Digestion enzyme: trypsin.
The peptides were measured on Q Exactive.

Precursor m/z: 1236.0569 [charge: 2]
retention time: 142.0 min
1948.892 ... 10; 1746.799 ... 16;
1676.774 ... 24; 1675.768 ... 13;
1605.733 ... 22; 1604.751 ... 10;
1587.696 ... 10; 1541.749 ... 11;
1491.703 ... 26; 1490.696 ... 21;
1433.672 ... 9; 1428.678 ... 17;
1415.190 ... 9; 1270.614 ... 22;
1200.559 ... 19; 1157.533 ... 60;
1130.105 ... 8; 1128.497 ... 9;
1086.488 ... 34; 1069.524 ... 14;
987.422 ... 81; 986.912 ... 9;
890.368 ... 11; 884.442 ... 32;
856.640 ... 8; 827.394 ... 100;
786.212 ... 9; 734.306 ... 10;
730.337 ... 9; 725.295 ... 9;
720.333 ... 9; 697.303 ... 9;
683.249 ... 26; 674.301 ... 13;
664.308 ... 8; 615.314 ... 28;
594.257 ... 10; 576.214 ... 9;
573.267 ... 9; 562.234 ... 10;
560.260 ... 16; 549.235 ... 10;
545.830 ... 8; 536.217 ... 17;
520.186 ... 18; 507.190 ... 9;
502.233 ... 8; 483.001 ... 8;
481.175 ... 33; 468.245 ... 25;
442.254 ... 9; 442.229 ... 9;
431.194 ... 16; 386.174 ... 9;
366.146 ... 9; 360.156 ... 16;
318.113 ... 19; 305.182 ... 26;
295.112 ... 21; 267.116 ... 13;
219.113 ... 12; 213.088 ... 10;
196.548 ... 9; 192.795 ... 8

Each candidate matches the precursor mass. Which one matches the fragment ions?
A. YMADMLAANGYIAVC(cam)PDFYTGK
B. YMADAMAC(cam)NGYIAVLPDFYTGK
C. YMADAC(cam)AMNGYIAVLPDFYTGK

Answer: A, YMADMLAANGYIAVC(cam)PDFYTGK.

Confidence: confident
Identified fragments: {"y3": 305.182, "y4": 468.245, "y5": 615.314, "y6": 730.337, "y7": 827.394, "y8": 987.422, "y9": 1086.488, "y10": 1157.533, "y11": 1270.614, "y12": 1433.672, "y13": 1490.696, "y14": 1604.751, "y15": 1675.768, "y16": 1746.799, "b2": 295.112, "b3": 366.146, "b4": 481.175, "b6": 725.295, "y14-NH3": 1587.696, "a2": 267.116, "a6": 697.303, "internal-PD": 213.088, "internal-MAD": 318.113, "internal-DML": 360.156, "internal-ADML": 431.194, "internal-C(cam)PDF": 520.186, "y13 M+1": 1491.703, "y15 M+1": 1676.774}